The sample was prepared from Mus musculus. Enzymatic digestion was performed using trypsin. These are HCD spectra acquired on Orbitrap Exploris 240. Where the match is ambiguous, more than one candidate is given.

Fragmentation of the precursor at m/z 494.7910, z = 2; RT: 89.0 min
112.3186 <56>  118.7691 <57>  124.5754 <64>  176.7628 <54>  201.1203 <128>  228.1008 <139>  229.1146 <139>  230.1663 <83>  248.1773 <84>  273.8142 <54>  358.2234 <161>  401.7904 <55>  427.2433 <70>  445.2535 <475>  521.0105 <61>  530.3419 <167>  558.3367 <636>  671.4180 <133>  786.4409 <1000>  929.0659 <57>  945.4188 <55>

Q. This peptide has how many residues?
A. It contains 7 residues.

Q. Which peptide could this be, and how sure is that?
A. [+229.1629]-QSLLDLA (95%)

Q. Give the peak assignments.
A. 201.1203 (int(SL)) | 229.1146 (int(LD)) | 230.1663 (tag ion) | 358.2234 (b1) | 427.2433 (b2-H2O) | 445.2535 (b2) | 530.3419 (a3) | 558.3367 (b3) | 671.4180 (b4) | 786.4409 (b5)

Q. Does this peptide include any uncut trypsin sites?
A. No site was missed.

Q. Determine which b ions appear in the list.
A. b1, b2, b3, b4 and b5.

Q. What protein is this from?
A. Branched-chain-amino-acid aminotransferase, mitochondrial (Bcat2, O35855), residues 300 to 306.

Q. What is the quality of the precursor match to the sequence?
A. The calculated m/z comes out at 494.7975, for an error of -13.0 ppm.